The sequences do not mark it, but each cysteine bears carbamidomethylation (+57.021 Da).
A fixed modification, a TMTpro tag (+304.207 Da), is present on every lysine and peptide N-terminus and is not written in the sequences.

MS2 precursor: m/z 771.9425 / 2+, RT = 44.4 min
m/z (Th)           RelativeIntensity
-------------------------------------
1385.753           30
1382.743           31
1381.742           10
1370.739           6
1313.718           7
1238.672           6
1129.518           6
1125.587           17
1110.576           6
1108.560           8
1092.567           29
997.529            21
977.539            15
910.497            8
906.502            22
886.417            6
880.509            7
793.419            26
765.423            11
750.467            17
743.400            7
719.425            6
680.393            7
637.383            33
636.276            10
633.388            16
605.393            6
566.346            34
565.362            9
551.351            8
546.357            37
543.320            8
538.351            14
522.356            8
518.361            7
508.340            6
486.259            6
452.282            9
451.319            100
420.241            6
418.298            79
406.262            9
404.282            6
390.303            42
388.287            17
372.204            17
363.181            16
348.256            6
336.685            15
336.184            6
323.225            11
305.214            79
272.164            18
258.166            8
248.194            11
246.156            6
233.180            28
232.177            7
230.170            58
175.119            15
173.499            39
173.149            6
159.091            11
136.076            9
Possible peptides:
* LQSCLADK | near certain, 99%
Mods: only the fixed ones
Chemical formula: C54[13C]14H117N13[15N]4O20S
Theoretical neutral mass: 1541.8733 Da
Precursor error: -1.8 ppm
Intensity explained: 53%
Backbone bonds with an ion: 7 of 7
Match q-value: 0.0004
Measured neutral mass: 1541.870 Da
Residues whose order the peaks leave open: none
Interpreted peaks: 305.214 whole tag, 390.303 a1, 418.298 b1, 451.319 y1, 518.361 a2, 546.357 b2, 566.346 y2, 605.393 a3, 633.388 b3, 637.383 y3, 750.467 y4, 765.423 a4, 793.419 b4, 906.502 b5, 910.497 y5, 977.539 b6, 997.529 y6, 1092.567 b7, 1108.560 y7-NH3, 1125.587 y7

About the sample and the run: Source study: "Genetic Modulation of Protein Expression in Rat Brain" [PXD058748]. The sample originates from Rattus norvegicus. Proteolytic enzyme: trypsin. The instrument was Orbitrap Fusion, and the fragmentation method was HCD.